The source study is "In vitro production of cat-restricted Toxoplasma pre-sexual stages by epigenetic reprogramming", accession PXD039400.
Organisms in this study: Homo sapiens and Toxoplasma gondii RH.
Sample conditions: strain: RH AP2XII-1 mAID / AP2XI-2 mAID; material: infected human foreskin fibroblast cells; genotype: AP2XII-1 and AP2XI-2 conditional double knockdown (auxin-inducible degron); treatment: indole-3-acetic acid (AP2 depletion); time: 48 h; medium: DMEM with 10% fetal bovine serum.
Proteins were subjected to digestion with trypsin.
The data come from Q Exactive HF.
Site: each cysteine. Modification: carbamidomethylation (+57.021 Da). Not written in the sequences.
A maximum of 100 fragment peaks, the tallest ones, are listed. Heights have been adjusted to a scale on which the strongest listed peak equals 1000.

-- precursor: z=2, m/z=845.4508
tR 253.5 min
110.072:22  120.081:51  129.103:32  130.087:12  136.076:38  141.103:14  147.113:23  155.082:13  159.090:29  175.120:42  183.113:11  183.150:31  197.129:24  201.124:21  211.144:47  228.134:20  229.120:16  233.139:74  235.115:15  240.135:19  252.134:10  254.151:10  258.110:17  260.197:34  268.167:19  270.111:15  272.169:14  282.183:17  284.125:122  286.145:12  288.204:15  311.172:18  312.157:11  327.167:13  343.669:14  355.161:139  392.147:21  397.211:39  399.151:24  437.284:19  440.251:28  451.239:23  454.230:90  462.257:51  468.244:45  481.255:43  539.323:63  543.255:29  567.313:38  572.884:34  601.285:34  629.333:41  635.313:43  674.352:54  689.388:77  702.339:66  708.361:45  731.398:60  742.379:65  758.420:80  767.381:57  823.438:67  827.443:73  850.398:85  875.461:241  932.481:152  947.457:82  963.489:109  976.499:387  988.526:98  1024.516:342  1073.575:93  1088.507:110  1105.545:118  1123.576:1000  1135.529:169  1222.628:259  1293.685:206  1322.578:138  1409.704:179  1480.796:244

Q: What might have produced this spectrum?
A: LPADAVFTWNLSDIK, secure

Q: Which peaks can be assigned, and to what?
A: y9 1123.576; y8 976.499; y10 1222.628; y7 875.461; y11 1293.685; int PADA 355.161; int PAD 284.125; int PADAV 454.230; y6 689.388; a6 539.323; F immonium 120.081; y4 462.257; b2 211.144; b5 468.244; b4 397.211; b6 567.313; y2 260.197; y1-H2O 129.103; a2 183.150; W immonium 159.090; a5 440.251; y1 147.113; int LS 201.124; int NL 228.134; b3 282.183; int ADA 258.110; int DI 229.120; y1-NH3 130.087; int LS-H2O 183.113

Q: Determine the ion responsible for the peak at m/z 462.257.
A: The ion observed at m/z 462.257 is y4. It represents the last 4 residues (SDIK), charge 1+.

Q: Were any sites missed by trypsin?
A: None.

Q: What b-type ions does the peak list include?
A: b2, b3, b4, b5 and b6.

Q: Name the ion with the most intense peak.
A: Identity of m/z 1123.576: y9 - the last 9 residues (FTWNLSDIK), charge 1+.